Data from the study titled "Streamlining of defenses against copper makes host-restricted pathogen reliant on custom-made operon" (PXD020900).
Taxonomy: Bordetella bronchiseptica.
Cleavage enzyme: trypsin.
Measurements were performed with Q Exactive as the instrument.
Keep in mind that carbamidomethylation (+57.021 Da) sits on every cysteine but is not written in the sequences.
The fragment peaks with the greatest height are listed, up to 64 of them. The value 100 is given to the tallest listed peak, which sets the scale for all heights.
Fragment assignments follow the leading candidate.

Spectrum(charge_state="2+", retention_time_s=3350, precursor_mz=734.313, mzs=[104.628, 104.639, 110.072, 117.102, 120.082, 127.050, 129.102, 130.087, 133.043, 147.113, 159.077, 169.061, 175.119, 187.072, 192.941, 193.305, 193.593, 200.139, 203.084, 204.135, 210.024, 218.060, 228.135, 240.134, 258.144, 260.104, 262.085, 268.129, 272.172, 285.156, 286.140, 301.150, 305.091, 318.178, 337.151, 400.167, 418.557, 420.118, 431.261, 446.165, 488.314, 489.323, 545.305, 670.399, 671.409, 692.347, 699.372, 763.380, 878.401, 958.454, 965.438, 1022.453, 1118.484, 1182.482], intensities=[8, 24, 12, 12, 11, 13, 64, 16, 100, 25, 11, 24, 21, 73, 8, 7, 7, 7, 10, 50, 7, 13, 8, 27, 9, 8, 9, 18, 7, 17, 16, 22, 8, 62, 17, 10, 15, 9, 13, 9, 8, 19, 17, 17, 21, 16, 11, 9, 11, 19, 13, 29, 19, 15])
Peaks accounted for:
  147.113 y1
  204.135 y2
  318.178 y3
  431.261 y4
  545.305 y5
  692.347 y6
  763.380 y7
  878.401 y8
  965.438 y9
  1022.453 y10
  1182.482 y11
  187.072 b2
  286.140 b3
  129.102 y1-H2O
  130.087 y1-NH3
  301.150 y3-NH3
  958.454 y10-CH4SO
  1118.484 y11-CH4SO
  169.061 b2-H2O
  268.129 b3-H2O
  159.077 a2
  258.144 a3
  200.139 NI-CO internal
  218.060 CG internal
  228.135 NI internal
  260.104 VC internal
  262.085 M[+15.9949]N internal
  285.156 ING internal
  305.091 CGS internal
  420.118 CGSD internal
  133.043 immonium C(cam)
Likeliest peptide: EGVCGSDAM[+15.9949]NINGK
Conf.: 0.99
Also possible: none found
Modified residues: oxidation on M9 | Molecular formula: C56H94N18O24S2 | Bond coverage: 12 of 13 | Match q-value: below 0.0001 | From protein: Succinate dehydrogenase iron-sulfur subunit (L490_3451, A0ABR4RIG5) | Position in protein: 61-74 | Protein's organism: Bordetella bronchiseptica | Observed mass: 1466.611 Da | Stretches of unproven order: E1-G2